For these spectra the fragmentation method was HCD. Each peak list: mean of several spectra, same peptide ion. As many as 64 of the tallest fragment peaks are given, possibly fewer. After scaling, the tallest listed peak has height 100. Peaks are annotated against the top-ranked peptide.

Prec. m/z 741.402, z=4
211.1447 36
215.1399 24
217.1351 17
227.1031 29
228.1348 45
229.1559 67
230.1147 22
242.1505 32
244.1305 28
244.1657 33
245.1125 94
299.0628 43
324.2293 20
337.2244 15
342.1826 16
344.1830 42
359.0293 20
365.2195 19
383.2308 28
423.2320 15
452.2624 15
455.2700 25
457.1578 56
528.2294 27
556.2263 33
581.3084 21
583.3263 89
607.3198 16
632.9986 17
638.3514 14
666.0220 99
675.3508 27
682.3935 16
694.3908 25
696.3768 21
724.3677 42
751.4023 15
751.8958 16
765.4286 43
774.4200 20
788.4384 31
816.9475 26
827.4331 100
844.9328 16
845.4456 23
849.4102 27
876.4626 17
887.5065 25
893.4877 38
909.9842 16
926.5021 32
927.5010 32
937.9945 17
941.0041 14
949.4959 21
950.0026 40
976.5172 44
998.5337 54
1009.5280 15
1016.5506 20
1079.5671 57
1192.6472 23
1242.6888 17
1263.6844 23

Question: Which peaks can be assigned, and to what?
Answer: 211.1447 = b2, 244.1657 = y2, 324.2293 = b3, 452.2624 = y4, 581.3084 = y5, 675.3508 = internal PLLGYM, 694.3908 = y6, 696.3768 = y12++, 751.4023 = y13-H2O++, 751.8958 = y13-NH3++, 765.4286 = y7, 788.4384 = b7, 816.9475 = y14++, 876.4626 = y8-NH3, 887.5065 = b8, 893.4877 = y8, 998.5337 = b9-H2O, 1016.5506 = b9, 1079.5671 = y9, 1192.6472 = y10, 1263.6844 = y11

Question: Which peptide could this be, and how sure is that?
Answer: LPLLGYMVENTVLQQALWQALEAHPK, 99%

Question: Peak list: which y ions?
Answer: y2, y4, y5, y6, y7, y8, y9, y10, y11, y12 and y14.

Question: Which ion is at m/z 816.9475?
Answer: The peak at m/z 816.9475 belongs to y14++, i.e. the last 14 residues (LQQALWQALEAHPK), charge 2+.